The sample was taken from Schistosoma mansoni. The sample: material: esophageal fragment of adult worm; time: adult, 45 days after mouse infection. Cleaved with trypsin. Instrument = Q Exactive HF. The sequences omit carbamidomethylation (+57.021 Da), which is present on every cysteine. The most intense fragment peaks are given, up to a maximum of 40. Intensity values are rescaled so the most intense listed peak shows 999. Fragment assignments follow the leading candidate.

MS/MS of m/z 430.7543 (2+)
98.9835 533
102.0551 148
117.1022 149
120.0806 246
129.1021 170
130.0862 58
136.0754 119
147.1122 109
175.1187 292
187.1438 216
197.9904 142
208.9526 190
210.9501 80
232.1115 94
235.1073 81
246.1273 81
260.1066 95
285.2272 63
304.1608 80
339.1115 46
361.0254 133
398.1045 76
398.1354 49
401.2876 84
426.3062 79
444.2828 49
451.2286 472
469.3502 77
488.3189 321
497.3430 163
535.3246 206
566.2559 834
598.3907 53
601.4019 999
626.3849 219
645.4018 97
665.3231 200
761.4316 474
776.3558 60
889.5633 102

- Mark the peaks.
  y1 +R = 175.1187, y3 +LL = 401.2876, y4 +S = 488.3189, y5 +L = 601.4019, y6 +C = 761.4316, b2 +VC = 260.1066, a2 = 232.1115

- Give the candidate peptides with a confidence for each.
  VCLSLLR
Probability correct: 99%
Could also be: none found
Further peaks fit a co-eluting peptide: KLAIAEVDFER (3+, m/z 430.91): y2 = 304.1608, b4 = 426.3062, y3 = 451.2286, b5 = 497.3430, y4 = 566.2559, b6 = 626.3849, y5 = 665.3231